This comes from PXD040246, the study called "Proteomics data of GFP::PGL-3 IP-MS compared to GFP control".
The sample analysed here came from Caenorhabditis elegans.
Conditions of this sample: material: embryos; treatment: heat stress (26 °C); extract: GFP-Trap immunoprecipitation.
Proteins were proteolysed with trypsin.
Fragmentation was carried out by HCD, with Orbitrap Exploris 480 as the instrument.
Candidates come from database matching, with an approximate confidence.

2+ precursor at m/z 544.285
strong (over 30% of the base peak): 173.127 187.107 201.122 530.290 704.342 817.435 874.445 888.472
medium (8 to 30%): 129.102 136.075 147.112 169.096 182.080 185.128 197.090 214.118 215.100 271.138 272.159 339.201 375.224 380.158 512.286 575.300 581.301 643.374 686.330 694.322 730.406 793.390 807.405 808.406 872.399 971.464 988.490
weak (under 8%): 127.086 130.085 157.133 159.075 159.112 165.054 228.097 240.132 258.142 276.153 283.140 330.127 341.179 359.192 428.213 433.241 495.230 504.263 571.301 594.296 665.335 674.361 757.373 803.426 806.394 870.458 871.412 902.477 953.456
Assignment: VNGLEAEVEK (very strong, 99%)
Formula: C46H78N12O18 | Calculated mass: 1086.5557 Da | Bonds covered: 9 of 9 | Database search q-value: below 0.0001 | Precursor neutral mass: 1086.555 Da | Order not shown by the fragments: none
Fragment assignments:
y1-H2O: 129.10
y1-NH3: 130.09
y1: 147.11
b2-NH3: 197.09
b2: 214.12
y2-H2O: 258.14
b3: 271.14
y2: 276.15
int. EAE: 330.13
y3: 375.22
y4: 504.26
y5: 575.30
y6-H2O: 686.33
y6: 704.34
y8: 874.45
y9-NH3: 971.46
y9: 988.49